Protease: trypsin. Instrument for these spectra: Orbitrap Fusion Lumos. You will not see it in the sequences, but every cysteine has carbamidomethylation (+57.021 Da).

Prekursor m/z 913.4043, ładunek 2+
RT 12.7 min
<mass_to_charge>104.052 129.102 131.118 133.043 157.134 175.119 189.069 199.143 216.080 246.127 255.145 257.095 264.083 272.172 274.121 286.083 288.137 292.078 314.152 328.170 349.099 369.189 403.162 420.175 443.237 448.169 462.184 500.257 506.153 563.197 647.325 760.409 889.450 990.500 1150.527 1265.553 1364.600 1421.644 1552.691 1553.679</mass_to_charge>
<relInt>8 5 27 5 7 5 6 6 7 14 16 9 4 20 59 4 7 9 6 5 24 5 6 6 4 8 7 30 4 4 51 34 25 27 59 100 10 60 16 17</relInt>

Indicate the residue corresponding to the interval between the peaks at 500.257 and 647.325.
It works out to 147.068, which fits phenylalanine (F) (residue mass 147.068).

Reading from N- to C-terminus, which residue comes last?
It is arginine (R).

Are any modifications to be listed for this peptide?
No, none.

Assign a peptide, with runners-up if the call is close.
LCMGVDCTEIFGGNPR
Confidence: 0.99

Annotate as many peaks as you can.
175.119 (y1) | 272.172 (y2) | 443.237 (y4) | 500.257 (y5) | 647.325 (y6) | 760.409 (y7) | 889.450 (y8) | 990.500 (y9) | 1150.527 (y10) | 1265.553 (y11) | 1421.644 (y13) | 1552.691 (y14) | 274.121 (b2) | 462.184 (b4) | 255.145 (y2-NH3) | 369.189 (y3-NH3) | 246.127 (a2) | 189.069 (int(MG)) | 264.083 (int(CM-CO)) | 288.137 (int(MGV)) | 292.078 (int(CM)) | 349.099 (int(CMG)) | 403.162 (int(MGVD)) | 448.169 (int(CMGV)) | 506.153 (int(DCTE)) | 104.052 (immonium M) | 133.043 (immonium C(cam))

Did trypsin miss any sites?
No.